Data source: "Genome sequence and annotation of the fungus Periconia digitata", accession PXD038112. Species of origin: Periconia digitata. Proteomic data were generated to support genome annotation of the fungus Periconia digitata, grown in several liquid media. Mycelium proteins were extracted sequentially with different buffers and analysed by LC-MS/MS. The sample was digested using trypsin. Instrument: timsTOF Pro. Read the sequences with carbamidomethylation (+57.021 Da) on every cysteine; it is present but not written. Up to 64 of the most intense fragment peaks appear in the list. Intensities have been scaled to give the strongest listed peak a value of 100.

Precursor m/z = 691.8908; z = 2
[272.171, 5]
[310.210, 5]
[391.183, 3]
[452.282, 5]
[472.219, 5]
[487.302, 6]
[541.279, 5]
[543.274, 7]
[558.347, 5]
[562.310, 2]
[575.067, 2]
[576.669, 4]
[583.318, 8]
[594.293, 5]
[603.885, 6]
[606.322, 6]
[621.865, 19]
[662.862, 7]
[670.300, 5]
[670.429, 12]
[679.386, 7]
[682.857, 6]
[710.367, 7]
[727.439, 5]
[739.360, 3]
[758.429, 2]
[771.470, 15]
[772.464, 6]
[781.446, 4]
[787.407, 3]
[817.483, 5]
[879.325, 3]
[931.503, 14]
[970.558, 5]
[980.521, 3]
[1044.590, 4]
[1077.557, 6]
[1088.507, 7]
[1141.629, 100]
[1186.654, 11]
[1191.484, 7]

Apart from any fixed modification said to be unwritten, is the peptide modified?
No modifications to list.

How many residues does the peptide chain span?
Its length is 13 residues.

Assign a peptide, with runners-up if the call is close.
AAVPLCTLATIPR
Estimated confidence: almost certain, 99%

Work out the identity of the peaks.
272.171	y2
310.210	internal-VPL
452.282	b5
472.219	internal-PLCT
562.310	y10-H2O++
670.429	y6
771.470	y7
931.503	y8
980.521	b10-H2O
1044.590	y9
1141.629	y10

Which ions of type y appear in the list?
y2, y6, y7, y8, y9 and y10.

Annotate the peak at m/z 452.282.
At m/z 452.282 the ion is b5, which denotes the first 5 residues (AAVPL), charge 1+.